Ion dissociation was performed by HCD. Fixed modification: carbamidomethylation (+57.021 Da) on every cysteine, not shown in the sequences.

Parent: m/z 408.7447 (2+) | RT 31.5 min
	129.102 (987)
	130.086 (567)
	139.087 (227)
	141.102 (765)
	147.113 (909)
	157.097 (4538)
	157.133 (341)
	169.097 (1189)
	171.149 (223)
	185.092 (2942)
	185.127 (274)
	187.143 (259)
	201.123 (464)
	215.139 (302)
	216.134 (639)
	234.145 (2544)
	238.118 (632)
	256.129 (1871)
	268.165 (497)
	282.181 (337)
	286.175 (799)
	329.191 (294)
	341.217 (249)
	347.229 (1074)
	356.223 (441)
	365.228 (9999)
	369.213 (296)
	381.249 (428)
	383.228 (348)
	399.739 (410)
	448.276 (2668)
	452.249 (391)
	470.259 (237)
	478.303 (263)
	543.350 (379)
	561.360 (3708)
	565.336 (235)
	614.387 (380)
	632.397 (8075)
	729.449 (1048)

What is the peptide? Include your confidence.
SPALTISK
Certainty: 99%
Not ruled out: -

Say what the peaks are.
ion	m/z
y1-18	129.102
y1-17	130.086
internal PA-28	141.102
y1	147.113
a2	157.097
internal AL-28	157.133
internal PA	169.097
b2	185.092
internal AL	185.127
internal LT-28	187.143
internal IS	201.123
internal LT	215.139
y2-18	216.134
y2	234.145
b3-18	238.118
b3	256.129
internal ALT-18	268.165
internal PAL	282.181
internal ALT	286.175
a4	341.217
y3	347.229
y7-18^2+	356.223
y7^2+	365.228
b4	369.213
internal PALT	383.228
parent-18^2+	399.739
y4	448.276
b5-18	452.249
b5	470.259
y5-18	543.350
y5	561.360
b6-18	565.336
y6-18	614.387
y6	632.397
y7	729.449